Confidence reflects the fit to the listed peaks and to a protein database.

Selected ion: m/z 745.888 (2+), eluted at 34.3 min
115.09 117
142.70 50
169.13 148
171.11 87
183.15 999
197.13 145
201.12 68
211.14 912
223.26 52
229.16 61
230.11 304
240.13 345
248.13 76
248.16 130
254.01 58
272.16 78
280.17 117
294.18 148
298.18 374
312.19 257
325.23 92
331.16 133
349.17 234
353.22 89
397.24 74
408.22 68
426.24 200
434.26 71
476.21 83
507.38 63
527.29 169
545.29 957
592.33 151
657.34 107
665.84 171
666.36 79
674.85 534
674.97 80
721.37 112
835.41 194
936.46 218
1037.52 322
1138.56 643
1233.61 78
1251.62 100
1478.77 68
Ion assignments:
115.09: a2
240.13: b3
248.16: y2
294.18: int(PIT-18)
312.19: int(PIT)
353.22: b4
434.26: y4
592.33: y6
665.84: y13-18^2
674.85: y13^2
721.37: y7
835.41: y8
936.46: y9
1037.52: y10
1138.56: y11
1233.61: y12-18
1251.62: y12
Candidates, best first:
1. AAPITTTNETGSVTK: 99%
PTMs: none
Chemical formula: C62H107N17O25
Monoisotopic mass: 1489.7624 Da
Intensity explained: 38%
Bonds covered: 10 of 14
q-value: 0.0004
Protein match: Uncharacterized protein (MARPO_0026s0006, A0A2R6XAK9)
Location: 57-71
Taxon: Marchantia polymorpha

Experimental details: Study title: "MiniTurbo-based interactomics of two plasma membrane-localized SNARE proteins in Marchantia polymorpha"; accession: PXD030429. The sample analysed here came from Marchantia polymorpha. Digestion of the proteins employed trypsin. The instrument was Q Exactive, and the fragmentation method was HCD.